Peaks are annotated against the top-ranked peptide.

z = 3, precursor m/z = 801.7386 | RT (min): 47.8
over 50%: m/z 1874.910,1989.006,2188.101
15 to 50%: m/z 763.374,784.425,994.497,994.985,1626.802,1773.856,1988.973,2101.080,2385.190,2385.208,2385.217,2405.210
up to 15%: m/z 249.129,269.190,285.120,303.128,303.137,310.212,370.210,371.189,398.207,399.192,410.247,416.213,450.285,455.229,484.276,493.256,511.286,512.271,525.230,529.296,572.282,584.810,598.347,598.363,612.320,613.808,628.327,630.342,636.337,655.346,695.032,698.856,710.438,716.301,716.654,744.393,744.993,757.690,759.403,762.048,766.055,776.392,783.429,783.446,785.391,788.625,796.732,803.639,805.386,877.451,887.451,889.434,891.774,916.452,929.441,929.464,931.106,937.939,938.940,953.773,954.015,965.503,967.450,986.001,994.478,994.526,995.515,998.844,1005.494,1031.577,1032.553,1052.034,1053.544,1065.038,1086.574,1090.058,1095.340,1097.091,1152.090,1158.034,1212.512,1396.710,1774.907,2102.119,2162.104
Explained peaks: b3-H2O = 285.12, b3 = 303.13, b4-H2O = 398.21, b4-NH3 = 399.19, b4 = 416.21, y3 = 450.29, b5-H2O = 511.29, b5-NH3 = 512.27, b5 = 529.30, b6 = 630.34, y12^2+ = 698.86, y5 = 710.44, b7-H2O = 759.40, y13^2+ = 763.37, y14-NH3^2+ = 805.39, y16-NH3^2+ = 929.44, y16^2+ = 937.94, y17-NH3^2+ = 986.00, y17^2+ = 994.50, y8 = 1053.54, y12 = 1396.71, y14 = 1626.80, y15 = 1773.86, y16 = 1874.91, y18 = 2101.08, y19 = 2188.10
Putative peptide: TNSIITFTETAGNNNDIFFRK
Assignment confidence: 99%
Modified residues: none
Elemental formula: C106H163N29O35
From protein: Peptidase M12A domain-containing protein (D1632_10425, A0A3M7LB54)
Residues the ladder does not order: T1-N2, T10-N13, N14-D16, I17-F18, F19-K21

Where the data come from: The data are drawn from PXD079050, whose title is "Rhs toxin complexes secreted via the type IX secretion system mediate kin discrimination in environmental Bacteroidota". Sample source (organism): Chryseobacterium nematophagum. Conditions of this sample: material: culture supernatant (secreted proteins); genotype: wild type; time: overnight culture; extract: TCA precipitation. The peptides result from digestion with trypsin. What were the spectra measured on? timsTOF HT.